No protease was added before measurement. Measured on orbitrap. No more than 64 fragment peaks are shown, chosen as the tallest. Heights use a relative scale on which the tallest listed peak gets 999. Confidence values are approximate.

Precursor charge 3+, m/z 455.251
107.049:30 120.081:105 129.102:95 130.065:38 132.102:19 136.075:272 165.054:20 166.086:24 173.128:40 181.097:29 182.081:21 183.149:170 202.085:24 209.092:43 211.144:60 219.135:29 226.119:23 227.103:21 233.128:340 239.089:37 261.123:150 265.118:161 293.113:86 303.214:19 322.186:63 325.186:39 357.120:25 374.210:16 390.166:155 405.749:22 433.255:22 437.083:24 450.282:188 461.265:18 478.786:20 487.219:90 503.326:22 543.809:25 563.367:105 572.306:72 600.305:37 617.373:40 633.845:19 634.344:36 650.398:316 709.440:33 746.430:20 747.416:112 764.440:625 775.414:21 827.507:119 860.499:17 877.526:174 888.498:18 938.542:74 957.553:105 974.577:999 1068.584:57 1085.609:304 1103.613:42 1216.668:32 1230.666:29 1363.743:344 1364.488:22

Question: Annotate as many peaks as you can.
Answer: y1 = 166.09 | y2 = 322.19 | y3 = 450.28 | y4 = 563.37 | y5 = 650.40 | y6 = 764.44 | y7 = 877.53 | y8 = 974.58 | y9 = 1103.61 | y10 2+ = 633.85 | b2 = 261.12 | b3 = 390.17 | b4 = 487.22 | b5 = 600.31 | y3-NH3 = 433.26 | y6-H2O = 746.43 | y6-NH3 = 747.42 | y6-NH3 2+ = 374.21 | y7-NH3 = 860.50 | y8-NH3 = 957.55 | y8-H2O 2+ = 478.79 | y9-H2O = 1085.61 | a2 = 233.13 | a5 = 572.31 | prec = 1363.74 | internal PI-CO = 183.15 | internal EP-H2O = 209.09 | internal PI = 211.14 | internal EP = 227.10 | internal YE-CO = 265.12 | internal YE = 293.11 | internal PIN = 325.19 | imm(F) = 120.08 | imm(Y) = 136.08

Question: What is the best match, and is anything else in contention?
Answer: PYEPINSIKRF (almost certain)

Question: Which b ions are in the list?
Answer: b2, b3, b4 and b5.

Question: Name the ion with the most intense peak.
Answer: It is y8 at m/z 974.577: the last 8 residues (PINSIKRF), charge 1+.

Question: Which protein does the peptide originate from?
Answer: General transcription factor 3C polypeptide 2 (GTF3C2, Q8WUA4), residues 646 to 656.

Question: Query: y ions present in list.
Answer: y1, y2, y3, y4, y5, y6, y7, y8, y9 and y10.